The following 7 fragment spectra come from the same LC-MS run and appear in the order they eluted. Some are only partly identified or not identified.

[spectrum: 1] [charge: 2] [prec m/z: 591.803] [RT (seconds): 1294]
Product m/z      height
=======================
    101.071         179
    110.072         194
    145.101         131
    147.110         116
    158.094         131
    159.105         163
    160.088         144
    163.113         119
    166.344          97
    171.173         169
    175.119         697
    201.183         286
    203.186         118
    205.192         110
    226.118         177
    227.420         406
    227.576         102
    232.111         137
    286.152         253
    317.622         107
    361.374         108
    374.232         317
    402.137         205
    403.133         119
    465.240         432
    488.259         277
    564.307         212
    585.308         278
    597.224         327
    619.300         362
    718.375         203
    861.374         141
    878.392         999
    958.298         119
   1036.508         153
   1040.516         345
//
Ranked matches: {"[iTRAQ8plex]-C[Carbamidomethyl]VMGQQR": 0.55}
Measured neutral mass: 1181.591 Da
Fragment assignments: 101.071 imm(Q), 158.094 y1-NH3, 175.119 y1, 286.152 y2-NH3, 465.240 b1, 488.259 y4, 564.307 b2, 619.300 y5, 718.375 y6

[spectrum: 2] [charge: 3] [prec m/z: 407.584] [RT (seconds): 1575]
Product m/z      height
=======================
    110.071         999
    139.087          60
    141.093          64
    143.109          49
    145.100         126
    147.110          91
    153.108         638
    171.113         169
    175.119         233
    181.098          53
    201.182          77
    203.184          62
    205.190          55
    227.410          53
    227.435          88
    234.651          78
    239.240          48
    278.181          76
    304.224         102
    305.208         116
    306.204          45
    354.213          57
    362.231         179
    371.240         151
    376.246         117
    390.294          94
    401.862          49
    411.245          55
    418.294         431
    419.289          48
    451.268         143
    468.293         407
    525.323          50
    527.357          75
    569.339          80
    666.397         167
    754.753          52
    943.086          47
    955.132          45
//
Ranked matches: {"[iTRAQ8plex]-LHPTPPVR": 0.95}
PTMs: an iTRAQ 8-plex tag on the N-terminus; Matched intensity: 52%; Bond coverage: 6 of 7; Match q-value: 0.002; Measured neutral mass: 1219.730 Da
Fragment assignments: 110.071 imm(H), 175.119 y1, 234.651 y4^2, 278.181 b2^2, 354.213 y3-NH3, 371.240 y3, 418.294 b1, 451.268 y4-NH3, 468.293 y4, 527.357 a2, 569.339 y5, 666.397 y6

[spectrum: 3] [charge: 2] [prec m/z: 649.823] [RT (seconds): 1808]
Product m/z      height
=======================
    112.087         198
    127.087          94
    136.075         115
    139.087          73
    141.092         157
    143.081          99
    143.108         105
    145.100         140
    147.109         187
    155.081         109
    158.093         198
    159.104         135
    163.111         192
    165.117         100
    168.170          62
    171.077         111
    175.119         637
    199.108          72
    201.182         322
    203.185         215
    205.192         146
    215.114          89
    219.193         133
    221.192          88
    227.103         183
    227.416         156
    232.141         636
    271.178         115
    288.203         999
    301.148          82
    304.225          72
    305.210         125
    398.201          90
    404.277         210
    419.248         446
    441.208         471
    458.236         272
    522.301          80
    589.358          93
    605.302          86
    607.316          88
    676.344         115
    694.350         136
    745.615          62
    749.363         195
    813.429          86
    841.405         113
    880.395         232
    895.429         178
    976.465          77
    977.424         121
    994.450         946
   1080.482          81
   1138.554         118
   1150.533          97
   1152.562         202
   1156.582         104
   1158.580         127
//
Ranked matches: {"[iTRAQ8plex]-NMGSFPEGR": 0.95}
PTMs: an iTRAQ 8-plex tag on the N-terminus; Matched intensity: 38%; Bond coverage: 7 of 8; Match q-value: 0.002; Measured neutral mass: 1297.631 Da
Fragment assignments: 112.087 imm(R-NH3), 158.093 y1-NH3, 175.119 y1, 215.114 y2-NH3, 232.141 y2, 305.210 whole tag, 419.248 b1, 441.208 y4-NH3, 458.236 y4, 522.301 a2, 605.302 y5, 607.316 b3, 676.344 b4-H2O, 694.350 b4, 749.363 y7, 841.405 b5, 880.395 y8

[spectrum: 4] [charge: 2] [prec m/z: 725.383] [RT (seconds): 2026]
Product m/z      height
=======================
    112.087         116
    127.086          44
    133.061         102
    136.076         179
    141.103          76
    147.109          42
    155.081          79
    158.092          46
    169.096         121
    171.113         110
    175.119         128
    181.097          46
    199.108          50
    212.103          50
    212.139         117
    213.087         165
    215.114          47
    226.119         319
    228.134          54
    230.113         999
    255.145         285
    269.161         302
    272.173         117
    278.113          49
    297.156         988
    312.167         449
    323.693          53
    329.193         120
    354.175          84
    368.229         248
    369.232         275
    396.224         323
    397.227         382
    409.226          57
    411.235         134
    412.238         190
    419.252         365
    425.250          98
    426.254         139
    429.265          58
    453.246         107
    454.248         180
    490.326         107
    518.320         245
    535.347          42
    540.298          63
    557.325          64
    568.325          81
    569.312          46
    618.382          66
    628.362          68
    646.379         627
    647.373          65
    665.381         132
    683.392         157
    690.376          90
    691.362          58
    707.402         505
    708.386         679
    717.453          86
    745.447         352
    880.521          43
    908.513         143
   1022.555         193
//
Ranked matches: none found
Measured neutral mass: 1448.751 Da

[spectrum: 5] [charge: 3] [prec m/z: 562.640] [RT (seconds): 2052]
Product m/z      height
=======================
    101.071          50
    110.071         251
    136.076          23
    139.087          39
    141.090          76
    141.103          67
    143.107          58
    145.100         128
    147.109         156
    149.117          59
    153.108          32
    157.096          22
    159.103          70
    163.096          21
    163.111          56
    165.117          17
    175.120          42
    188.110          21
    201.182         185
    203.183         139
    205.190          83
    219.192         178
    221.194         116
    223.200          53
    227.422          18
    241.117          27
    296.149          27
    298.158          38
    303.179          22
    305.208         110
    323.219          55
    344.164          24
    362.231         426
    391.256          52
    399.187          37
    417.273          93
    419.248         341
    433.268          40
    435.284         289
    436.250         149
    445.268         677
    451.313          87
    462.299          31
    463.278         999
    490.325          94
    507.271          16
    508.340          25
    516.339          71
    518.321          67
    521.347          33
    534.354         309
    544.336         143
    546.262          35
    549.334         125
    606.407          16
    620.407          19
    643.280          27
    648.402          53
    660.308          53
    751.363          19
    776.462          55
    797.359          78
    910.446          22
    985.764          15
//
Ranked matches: {"[iTRAQ8plex]-MLVQLHNNEAGR": 0.90}
PTMs: an iTRAQ 8-plex tag on the N-terminus; Matched intensity: 16%; Bond coverage: 9 of 11; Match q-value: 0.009; Measured neutral mass: 1684.898 Da
Fragment assignments: 101.071 imm(Q), 110.071 imm(H), 175.120 y1, 303.179 y3, 399.187 y7^2, 436.250 b1, 521.347 a2, 546.262 y5, 549.334 b2, 620.407 a3, 643.280 y6-NH3, 648.402 b3, 660.308 y6, 776.462 b4, 797.359 y7, 910.446 y8

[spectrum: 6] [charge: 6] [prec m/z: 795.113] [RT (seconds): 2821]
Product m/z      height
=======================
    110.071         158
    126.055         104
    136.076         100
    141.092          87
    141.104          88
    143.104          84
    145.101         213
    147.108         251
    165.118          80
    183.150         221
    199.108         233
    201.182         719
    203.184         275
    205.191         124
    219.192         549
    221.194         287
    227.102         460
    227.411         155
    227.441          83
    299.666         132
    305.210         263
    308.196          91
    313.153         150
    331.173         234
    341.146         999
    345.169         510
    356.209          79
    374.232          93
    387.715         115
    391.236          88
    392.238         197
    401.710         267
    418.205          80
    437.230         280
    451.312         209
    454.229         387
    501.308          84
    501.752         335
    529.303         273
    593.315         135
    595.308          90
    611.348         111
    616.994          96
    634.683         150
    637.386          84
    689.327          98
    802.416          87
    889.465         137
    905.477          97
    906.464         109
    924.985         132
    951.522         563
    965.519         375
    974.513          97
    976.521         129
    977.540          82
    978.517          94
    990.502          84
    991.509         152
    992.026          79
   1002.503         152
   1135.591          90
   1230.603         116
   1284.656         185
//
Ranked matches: unidentified
Measured neutral mass: 4764.634 Da

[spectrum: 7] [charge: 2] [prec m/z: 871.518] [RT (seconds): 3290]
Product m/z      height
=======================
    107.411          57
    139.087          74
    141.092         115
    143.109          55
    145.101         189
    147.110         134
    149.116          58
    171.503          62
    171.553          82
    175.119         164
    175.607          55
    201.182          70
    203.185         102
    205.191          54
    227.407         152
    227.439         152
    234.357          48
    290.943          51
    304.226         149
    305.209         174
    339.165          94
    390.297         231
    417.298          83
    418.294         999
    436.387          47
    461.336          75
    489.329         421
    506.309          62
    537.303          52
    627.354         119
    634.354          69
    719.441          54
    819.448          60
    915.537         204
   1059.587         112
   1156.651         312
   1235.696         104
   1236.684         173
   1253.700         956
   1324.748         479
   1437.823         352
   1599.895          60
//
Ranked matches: no confident match
Measured neutral mass: 1741.021 Da

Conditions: The sample comes from Capra hircus. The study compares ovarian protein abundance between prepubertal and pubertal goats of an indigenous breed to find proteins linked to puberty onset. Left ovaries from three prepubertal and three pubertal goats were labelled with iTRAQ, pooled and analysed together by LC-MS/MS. Conditions of this sample: strain: Anhui white goat; material: ovary; itraq mix: prepubertal and pubertal ovaries. The proteins had been digested by trypsin. Note that the instrument was Q Exactive HF.